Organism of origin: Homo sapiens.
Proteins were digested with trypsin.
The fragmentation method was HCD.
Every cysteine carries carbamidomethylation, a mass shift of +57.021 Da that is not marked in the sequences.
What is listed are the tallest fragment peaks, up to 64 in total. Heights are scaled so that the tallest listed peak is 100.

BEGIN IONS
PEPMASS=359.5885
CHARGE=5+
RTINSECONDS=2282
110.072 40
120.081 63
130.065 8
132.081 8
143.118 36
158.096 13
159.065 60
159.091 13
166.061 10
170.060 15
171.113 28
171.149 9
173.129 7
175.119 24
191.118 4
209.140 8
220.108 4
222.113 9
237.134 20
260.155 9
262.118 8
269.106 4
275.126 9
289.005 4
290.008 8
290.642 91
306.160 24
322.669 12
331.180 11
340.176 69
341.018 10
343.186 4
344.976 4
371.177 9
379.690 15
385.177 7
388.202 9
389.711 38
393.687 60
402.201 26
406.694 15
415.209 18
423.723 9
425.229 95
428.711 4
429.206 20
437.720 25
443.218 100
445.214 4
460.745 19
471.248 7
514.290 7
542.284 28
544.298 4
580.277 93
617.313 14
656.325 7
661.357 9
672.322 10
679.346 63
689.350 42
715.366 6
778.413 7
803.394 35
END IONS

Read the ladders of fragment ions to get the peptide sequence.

Neutral mass 1792.906 Da (precursor m/z 359.5885, 5+).

Reading from the C-terminal end, the y series starts at water plus a proton (19.018):
y1 175.119: +156.101 = R
y2 306.160: +131.041 = M
y3 443.218: +137.058 = H
y4 580.277: +137.059 = H
y5 679.346: +99.069 = V
y6 778.413: +99.067 = V
Interval from the last y ion to the full peptide (MH+): 1015.50 = a stretch that the mass alone does not identify

b series read N-terminus first; origin at a proton (1.007):
b2 343.186: +342.179 = a gap consistent with R + W
b3 471.248: +128.062 = Q
b4 542.284: +71.036 = A
b5 689.350: +147.066 = F
b6 803.394: +114.044 = N

The complement of y 778.413 lies 213.11 from b 803.394: a gap consistent with G + R, or N + V

So far the sequence reads (342.179 Da)QAFN(213.11 Da)VVHHMR, with masses in place of the unread parts.

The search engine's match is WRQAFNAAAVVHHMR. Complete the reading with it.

WR accounts for the 342.179 gap (calc. 342.180).
AAA accounts for the 213.11 gap (calc. 213.111).
The peptide's calculated mass is 1792.906 Da.

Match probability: 0.99
Fragment assignments:
* 110.072 = imm(H)
* 120.081 = imm(F)
* 143.118 = AV-CO internal
* 159.091 = imm(W)
* 171.113 = AV internal
* 175.119 = y1
* 209.140 = VH-CO internal
* 222.113 = y3(2+)
* 237.134 = VH internal
* 262.118 = FN internal
* 269.106 = HM internal
* 275.126 = HH internal
* 290.642 = y4(2+)
* 306.160 = y2
* 331.180 = y9(3+)
* 340.176 = y5(2+)
* 343.186 = b2
* 389.711 = y6(2+)
* 393.687 = b6-NH3(2+)
* 402.201 = b6(2+)
* 425.229 = y7(2+)
* 428.711 = b7-H2O(2+)
* 429.206 = b7-NH3(2+)
* 437.720 = b7(2+)
* 443.218 = y3
* 460.745 = y8(2+)
* 471.248 = b3
* 514.290 = a4
* 542.284 = b4
* 580.277 = y4
* 661.357 = a5
* 672.322 = b5-NH3
* 679.346 = y5
* 689.350 = b5
* 778.413 = y6
* 803.394 = b6